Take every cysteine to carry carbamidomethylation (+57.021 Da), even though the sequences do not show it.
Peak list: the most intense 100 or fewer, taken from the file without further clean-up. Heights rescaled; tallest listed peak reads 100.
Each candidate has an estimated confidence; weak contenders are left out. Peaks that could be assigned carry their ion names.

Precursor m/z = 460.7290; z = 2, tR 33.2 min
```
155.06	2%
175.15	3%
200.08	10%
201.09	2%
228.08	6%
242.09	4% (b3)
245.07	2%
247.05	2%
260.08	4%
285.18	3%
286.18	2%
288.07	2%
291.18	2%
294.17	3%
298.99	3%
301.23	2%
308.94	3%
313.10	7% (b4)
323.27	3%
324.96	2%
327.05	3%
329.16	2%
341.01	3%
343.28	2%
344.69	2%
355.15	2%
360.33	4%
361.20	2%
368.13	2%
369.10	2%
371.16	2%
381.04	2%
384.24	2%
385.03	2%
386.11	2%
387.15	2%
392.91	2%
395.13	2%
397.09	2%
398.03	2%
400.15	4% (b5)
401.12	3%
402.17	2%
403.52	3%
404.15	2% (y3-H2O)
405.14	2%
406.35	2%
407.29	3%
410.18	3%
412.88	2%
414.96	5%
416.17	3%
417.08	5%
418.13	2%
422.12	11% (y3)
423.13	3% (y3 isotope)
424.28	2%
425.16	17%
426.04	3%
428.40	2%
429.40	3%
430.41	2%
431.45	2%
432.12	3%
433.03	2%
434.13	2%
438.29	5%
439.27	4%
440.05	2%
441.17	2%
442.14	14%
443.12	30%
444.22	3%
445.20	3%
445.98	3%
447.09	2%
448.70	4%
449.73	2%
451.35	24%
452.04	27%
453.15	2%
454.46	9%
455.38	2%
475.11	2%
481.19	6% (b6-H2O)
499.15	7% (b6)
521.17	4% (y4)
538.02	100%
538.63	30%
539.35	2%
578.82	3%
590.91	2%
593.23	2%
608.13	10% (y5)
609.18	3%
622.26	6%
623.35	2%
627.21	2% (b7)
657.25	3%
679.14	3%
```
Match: GALASVQQM(+15.99)
Confidence: 0.55
Other candidates: none in contention
Precursor neutral mass: 919.443 Da

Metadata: Origin (species): Escherichia coli. Conditions of this sample: method: C18 nanoLC, Orbitrap Fusion Lumos, positive mode, DDA CID. Proteins were cut into peptides with trypsin. Precursors were fragmented using CID. Fragments were measured at unit resolution, so match them within 0.5 m/z.